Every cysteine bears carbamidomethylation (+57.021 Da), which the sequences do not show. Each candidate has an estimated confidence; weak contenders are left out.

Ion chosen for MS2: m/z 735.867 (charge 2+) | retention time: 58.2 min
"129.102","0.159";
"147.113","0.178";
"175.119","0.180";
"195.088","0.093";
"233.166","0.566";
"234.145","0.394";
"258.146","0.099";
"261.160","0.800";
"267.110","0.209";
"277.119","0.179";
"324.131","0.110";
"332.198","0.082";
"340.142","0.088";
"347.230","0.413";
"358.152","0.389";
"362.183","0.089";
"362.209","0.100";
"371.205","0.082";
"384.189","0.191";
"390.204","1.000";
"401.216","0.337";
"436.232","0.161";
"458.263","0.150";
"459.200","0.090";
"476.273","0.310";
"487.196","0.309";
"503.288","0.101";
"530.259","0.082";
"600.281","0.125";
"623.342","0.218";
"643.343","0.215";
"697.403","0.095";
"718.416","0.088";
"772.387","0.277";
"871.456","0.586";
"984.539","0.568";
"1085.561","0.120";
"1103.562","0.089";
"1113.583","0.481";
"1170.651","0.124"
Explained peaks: 175.119 [y1] | 195.088 [internal GH] | 267.110 [internal HE] | 324.131 [internal GHE] | 340.142 [b3-H2O] | 358.152 [b3] | 384.189 [y3-NH3] | 401.216 [y3] | 436.232 [y7^2] | 459.200 [a4] | 487.196 [b4] | 530.259 [y4] | 600.281 [b5] | 643.343 [y5] | 772.387 [y6] | 871.456 [y7] | 984.539 [y8] | 1113.583 [y9]
Proposed sequence: YGHEIVEIEPER (0.99)
Elemental formula: C65H99N17O22 | Matched intensity: 45% | Bonds covered: 8 of 11 | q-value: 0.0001 | Protein: DNA-directed RNA polymerase subunit beta (rpoB, Q8RHI6) | Organism: Fusobacterium nucleatum | Measured neutral mass: 1469.719 Da

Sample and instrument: Species of origin: Fusobacterium nucleatum subsp. nucleatum ATCC 23726. Sample conditions: strain: ATCC 23726; material: cells; genome: NZ_CP028109.1. The proteins had been digested by trypsin. Mass spectrometer Orbitrap Fusion, fragmentation HCD.